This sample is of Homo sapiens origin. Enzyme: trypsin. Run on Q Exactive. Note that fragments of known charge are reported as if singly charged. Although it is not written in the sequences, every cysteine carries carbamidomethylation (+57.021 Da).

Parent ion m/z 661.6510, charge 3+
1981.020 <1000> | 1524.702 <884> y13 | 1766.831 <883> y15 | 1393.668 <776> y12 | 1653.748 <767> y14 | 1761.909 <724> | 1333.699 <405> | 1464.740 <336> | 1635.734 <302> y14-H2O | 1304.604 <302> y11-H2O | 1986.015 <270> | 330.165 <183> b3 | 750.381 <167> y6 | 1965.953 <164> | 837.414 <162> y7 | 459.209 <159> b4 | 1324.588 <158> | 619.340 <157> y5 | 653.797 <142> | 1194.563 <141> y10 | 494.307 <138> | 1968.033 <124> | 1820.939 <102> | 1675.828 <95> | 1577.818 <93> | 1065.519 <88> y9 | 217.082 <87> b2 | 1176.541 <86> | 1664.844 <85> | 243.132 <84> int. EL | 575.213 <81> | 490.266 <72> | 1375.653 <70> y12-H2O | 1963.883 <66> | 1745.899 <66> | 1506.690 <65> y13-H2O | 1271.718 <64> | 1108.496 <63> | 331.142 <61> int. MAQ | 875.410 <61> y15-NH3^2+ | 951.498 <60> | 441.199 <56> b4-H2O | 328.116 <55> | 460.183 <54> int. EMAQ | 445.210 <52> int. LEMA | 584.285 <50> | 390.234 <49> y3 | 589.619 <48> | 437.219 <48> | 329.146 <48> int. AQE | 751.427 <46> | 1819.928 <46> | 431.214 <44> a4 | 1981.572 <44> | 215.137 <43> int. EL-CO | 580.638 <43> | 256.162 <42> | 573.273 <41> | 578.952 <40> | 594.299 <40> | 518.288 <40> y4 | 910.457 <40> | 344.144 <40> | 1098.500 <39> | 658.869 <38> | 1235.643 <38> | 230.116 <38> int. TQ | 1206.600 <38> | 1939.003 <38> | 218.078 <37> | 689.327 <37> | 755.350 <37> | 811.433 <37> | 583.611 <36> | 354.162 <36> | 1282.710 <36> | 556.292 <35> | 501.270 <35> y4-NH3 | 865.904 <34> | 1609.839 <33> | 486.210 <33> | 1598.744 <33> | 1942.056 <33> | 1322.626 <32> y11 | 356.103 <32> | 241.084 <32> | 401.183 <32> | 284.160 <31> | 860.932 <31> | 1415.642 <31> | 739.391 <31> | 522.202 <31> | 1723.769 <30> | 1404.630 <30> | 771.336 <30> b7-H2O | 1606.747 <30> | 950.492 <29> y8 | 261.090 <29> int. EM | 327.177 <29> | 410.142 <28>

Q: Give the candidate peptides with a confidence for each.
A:
1) SELEMAQEDLSMTQKDK (confidence 90%)

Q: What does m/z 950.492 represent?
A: For m/z 950.492, the assignment is y8: the last 8 residues (LSMTQKDK), charge 1+.

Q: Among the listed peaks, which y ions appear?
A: y3, y4, y5, y6, y7, y8, y9, y10, y11, y12, y13, y14 and y15.

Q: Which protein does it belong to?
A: Golgin subfamily A member 3 (GOLGA3, Q08378), residues 1330 to 1346.